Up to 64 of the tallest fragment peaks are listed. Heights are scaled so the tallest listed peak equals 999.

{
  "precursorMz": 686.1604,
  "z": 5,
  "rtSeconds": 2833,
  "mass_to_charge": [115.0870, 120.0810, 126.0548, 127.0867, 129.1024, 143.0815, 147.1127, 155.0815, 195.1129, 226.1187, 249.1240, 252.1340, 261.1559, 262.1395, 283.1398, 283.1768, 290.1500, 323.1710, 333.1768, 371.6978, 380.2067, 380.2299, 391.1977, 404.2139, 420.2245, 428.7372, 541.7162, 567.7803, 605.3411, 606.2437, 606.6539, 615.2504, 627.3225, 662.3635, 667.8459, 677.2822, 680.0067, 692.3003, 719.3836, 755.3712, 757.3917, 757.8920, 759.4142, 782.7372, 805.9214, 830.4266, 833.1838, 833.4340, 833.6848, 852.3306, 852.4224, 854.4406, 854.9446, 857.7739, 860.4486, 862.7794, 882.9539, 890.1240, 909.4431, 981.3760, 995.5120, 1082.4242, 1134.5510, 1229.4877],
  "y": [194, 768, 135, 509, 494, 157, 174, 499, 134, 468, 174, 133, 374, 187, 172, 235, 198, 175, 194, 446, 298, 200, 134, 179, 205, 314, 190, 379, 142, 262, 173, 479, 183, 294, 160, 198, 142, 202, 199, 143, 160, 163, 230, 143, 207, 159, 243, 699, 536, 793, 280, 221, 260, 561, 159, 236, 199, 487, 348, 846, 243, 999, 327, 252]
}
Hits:
  PPGKPQGPPPQGGNKPQGPPPPGKPQGPPPQGDNK (confidence 99%)
Modified residues: none | Elemental formula: C152H236N46O45 | Monoisotopic mass: 3425.7593 Da | Error: +1.9 ppm | Cleavages seen: 19 of 34 | Measured neutral mass: 3425.766 Da | Residues whose order the peaks leave open: P5-Q6, P10-Q11, G12-K15, P16-Q17, P21-K24, P25-Q26, P29-D33
Annotated peaks:
- y1-H2O, 129.1024
- y1, 147.1127
- b2, 195.1129
- b3, 252.1340
- y2, 261.1559
- int PQG, 283.1398
- int PGK, 283.1768
- b7-NH3 2+, 323.1710
- b8-NH3 2+, 371.6978
- b8 2+, 380.2067
- b4, 380.2299
- b9-NH3 2+, 420.2245
- b9 2+, 428.7372
- y11 2+, 567.7803
- b6, 605.3411
- b7, 662.3635
- b15 2+, 719.3836
- y7, 755.3712
- y15 2+, 757.3917
- y15 2+ 13C, 757.8920
- b8, 759.4142
- y24 3+, 782.7372
- y16 2+, 805.9214
- y8, 852.4224
- y17 2+, 854.4406
- y17 2+ 13C, 854.9446
- y26 3+, 857.7739
- b18 2+, 860.4486
- y18 2+, 882.9539
- y27 3+, 890.1240
- y9, 909.4431
- y20 2+, 995.5120
- y11, 1134.5510

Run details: Source organism: Homo sapiens. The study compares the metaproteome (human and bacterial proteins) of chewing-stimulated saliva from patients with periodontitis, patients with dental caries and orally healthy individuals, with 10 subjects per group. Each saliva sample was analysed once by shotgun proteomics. Sample details: material: stimulated saliva; extract: LysC and trypsin digest; method: nano-LC C18 reversed phase, Q Exactive HF, top12 DDA HCD. Fragmentation used: HCD.